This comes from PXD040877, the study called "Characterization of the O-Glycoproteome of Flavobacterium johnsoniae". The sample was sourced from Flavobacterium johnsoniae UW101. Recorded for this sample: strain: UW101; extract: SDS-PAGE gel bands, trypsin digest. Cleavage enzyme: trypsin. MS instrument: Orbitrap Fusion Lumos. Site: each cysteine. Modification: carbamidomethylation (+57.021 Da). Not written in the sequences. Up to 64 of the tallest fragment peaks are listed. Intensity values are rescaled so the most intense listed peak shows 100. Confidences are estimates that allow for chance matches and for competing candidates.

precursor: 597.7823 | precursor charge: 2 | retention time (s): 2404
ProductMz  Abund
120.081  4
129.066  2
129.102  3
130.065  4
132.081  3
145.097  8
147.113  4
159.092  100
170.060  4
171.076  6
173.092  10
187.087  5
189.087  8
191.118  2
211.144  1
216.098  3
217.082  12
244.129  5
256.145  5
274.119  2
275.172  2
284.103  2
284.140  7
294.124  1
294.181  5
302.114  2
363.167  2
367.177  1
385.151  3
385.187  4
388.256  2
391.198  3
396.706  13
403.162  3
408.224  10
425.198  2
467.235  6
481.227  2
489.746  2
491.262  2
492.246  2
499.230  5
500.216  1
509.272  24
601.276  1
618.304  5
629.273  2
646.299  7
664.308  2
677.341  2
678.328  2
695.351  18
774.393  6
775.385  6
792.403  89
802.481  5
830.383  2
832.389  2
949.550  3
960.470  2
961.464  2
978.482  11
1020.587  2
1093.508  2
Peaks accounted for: [(147.113, "y1 +K"), (294.181, "y2 +F"), (408.224, "y3 +N"), (509.272, "y4 +T"), (695.351, "y5 +W"), (792.403, "y6 +P"), (396.706, "y6(2+)"), (978.482, "y7 +W"), (489.746, "y7(2+)"), (1093.508, "y8 +D"), (217.082, "b2 +TD"), (403.162, "b3 +W"), (500.216, "b4 +P"), (129.102, "y1-H2O"), (391.198, "y3-NH3"), (491.262, "y4-H2O"), (492.246, "y4-NH3"), (677.341, "y5-H2O"), (678.328, "y5-NH3"), (774.393, "y6-H2O"), (775.385, "y6-NH3"), (960.470, "y7-H2O"), (961.464, "y7-NH3"), (481.227, "y7-NH3(2+)"), (385.151, "b3-H2O"), (189.087, "a2"), (216.098, "internal-TN"), (256.145, "internal-WP-CO"), (274.119, "internal-DW-CO"), (284.140, "internal-WP"), (302.114, "internal-DW"), (363.167, "internal-TNF"), (367.177, "internal-PWT-H2O"), (385.187, "internal-PWT"), (499.230, "internal-PWTN"), (646.299, "internal-PWTNF"), (120.081, "immonium F"), (159.092, "immonium W")]
ID: TDWPWTNFK [99%]
PTMs: none; Elemental formula: C58H75N13O15; Mass error: -0.4 ppm; Intensity explained: 81%; From protein: Candidate alpha glycosidase Glycoside hydrolase family 13 (Fjoh_1208, A5FKN4); Taxon: Flavobacterium johnsoniae; Measured neutral mass: 1193.550 Da
Probable second peptide in the scan: TAAFGFPLIQK, charge 2, m/z 596.84; its peaks: b2 173.092, b3 244.129, y2 275.172, y3 388.256, y7 802.481, y8 949.550, y9 1020.587